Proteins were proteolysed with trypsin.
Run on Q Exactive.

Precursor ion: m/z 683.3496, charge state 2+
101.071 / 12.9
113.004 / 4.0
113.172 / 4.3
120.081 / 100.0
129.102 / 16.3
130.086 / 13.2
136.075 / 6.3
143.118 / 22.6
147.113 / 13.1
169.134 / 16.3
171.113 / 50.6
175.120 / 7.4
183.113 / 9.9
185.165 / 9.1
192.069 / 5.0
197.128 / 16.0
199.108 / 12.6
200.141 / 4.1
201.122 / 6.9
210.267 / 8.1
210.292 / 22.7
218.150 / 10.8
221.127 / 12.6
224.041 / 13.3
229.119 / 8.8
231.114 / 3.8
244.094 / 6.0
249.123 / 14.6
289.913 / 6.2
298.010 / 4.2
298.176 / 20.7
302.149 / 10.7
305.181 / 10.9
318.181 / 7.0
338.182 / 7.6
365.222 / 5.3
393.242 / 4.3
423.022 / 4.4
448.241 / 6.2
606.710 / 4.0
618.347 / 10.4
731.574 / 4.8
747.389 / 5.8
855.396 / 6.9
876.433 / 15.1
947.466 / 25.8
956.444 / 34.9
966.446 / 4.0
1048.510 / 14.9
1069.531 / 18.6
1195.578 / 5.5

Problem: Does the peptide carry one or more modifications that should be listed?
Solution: Yes, it is modified: methylation on E10.

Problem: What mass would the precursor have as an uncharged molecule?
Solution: With 1.00728 as the proton mass, (m/z − 1.00728) × 2 = 1364.685 Da.

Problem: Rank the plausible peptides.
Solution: VAFTAEEAVE[Methyl]SAK (90%)

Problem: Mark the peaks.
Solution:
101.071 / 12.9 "?"
113.004 / 4.0 "?"
113.172 / 4.3 "?"
120.081 / 100.0 "F immonium"
129.102 / 16.3 "y_1-H2O"
130.086 / 13.2 "y_1-NH3"
136.075 / 6.3 "?"
143.118 / 22.6 "a_2"
147.113 / 13.1 "y_1"
169.134 / 16.3 "?"
171.113 / 50.6 "b_2"
175.120 / 7.4 "?"
183.113 / 9.9 "?"
185.165 / 9.1 "?"
192.069 / 5.0 "?"
197.128 / 16.0 "?"
199.108 / 12.6 "?"
200.141 / 4.1 "y_2-H2O"
201.122 / 6.9 "y_2-NH3"
210.267 / 8.1 "?"
210.292 / 22.7 "?"
218.150 / 10.8 "y_2"
221.127 / 12.6 "int. FT-CO"
224.041 / 13.3 "?"
229.119 / 8.8 "?"
231.114 / 3.8 "int. FT-H2O"
244.094 / 6.0 "?"
249.123 / 14.6 "int. FT"
289.913 / 6.2 "?"
298.010 / 4.2 "?"
298.176 / 20.7 "?"
302.149 / 10.7 "?"
305.181 / 10.9 "y_3"
318.181 / 7.0 "b_3"
338.182 / 7.6 "?"
365.222 / 5.3 "?"
393.242 / 4.3 "?"
423.022 / 4.4 "?"
448.241 / 6.2 "y_4"
606.710 / 4.0 "?"
618.347 / 10.4 "y_6"
731.574 / 4.8 "?"
747.389 / 5.8 "y_7"
855.396 / 6.9 "?"
876.433 / 15.1 "y_8"
947.466 / 25.8 "y_9"
956.444 / 34.9 "?"
966.446 / 4.0 "?"
1048.510 / 14.9 "y_10"
1069.531 / 18.6 "?"
1195.578 / 5.5 "y_11"

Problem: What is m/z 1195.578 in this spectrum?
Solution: The ion at m/z 1195.578 is y_11, corresponding to the last 11 residues (FTAEEAVESAK), charge 1+.